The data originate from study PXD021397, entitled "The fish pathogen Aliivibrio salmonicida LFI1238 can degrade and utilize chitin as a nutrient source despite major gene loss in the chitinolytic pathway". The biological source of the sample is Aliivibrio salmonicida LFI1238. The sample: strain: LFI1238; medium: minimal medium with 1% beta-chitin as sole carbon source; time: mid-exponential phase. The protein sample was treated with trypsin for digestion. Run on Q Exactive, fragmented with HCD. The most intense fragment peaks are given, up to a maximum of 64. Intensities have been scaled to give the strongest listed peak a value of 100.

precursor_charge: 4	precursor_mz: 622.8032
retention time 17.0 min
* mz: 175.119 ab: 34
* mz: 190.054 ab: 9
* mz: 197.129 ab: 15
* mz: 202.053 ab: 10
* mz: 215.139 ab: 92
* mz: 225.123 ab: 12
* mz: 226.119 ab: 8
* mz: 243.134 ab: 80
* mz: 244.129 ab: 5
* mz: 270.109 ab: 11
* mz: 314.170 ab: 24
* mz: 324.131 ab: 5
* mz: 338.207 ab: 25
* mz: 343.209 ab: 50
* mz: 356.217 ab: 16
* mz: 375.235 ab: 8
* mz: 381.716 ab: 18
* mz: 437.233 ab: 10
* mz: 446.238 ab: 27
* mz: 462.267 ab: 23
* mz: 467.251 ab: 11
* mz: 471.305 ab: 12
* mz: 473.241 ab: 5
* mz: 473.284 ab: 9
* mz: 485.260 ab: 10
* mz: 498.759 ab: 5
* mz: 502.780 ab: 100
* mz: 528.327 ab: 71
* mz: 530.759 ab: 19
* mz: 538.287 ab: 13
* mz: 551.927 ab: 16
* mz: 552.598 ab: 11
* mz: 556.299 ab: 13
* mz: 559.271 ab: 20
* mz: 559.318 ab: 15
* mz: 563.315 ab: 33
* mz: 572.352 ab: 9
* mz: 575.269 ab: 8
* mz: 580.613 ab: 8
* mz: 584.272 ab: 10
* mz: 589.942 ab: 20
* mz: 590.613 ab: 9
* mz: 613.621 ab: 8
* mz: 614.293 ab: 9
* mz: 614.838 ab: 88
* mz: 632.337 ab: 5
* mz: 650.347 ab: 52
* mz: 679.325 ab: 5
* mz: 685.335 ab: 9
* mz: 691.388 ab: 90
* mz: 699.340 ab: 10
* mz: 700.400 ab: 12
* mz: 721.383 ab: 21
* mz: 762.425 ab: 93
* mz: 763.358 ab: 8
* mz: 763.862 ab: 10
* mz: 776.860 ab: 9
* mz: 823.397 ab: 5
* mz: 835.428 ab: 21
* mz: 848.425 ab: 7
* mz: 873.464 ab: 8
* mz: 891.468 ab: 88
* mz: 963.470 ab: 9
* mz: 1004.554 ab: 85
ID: AM[+15.9949]DKIFTLHADHEQNASTSTVR, probable, 90%
Error: +1.0 ppm | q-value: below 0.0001 | Protein: Citrate synthase (gltA, B6EHU9) | Residues whose order the peaks leave open: A1-T7, H9-E13, T20-V21
What each peak is:
- y1, 175.119
- b3-64, 270.109
- y3, 375.235
- y4, 462.267
- y9-18^2, 473.241
- b14^3, 551.927
- y5, 563.315
- b15^3, 589.942
- b16^3, 613.621
- y6-18, 632.337
- y6, 650.347
- y7, 721.383
- b13^2, 763.358
- b13^2+i, 763.862
- y14^2, 776.860
- b7, 823.397
- y8, 835.428